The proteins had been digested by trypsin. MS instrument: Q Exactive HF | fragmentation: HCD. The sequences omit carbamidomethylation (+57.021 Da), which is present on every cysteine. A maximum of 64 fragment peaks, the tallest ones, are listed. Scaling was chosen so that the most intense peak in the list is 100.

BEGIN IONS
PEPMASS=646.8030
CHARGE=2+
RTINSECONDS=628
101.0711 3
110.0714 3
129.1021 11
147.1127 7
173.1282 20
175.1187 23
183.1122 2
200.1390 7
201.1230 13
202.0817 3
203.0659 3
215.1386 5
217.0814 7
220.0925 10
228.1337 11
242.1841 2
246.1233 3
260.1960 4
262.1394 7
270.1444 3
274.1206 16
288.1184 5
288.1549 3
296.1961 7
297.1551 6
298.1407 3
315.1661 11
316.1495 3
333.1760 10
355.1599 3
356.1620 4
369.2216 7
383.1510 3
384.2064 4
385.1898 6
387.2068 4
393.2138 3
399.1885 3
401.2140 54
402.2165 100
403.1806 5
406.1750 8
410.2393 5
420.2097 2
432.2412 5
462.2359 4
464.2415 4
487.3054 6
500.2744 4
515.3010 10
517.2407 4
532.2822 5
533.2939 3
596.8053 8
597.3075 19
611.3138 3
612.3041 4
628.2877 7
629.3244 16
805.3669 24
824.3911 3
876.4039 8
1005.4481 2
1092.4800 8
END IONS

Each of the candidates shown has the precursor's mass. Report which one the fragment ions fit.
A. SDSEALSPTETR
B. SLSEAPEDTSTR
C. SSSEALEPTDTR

B
Matching b and y ions: 3 for A, 8 for B and 1 for C.

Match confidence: 0.99
Peak labels: {"a2": 173.1282, "y1": 175.1187, "b2-H2O": 183.1122, "b2": 201.1230, "b3-H2O": 270.1444, "internal SEA": 288.1184, "b3": 288.1549, "internal EAP": 298.1407, "b4-H2O": 399.1885, "y4": 464.2415, "y7": 805.3669, "y8": 876.4039, "y9": 1005.4481, "y10": 1092.4800}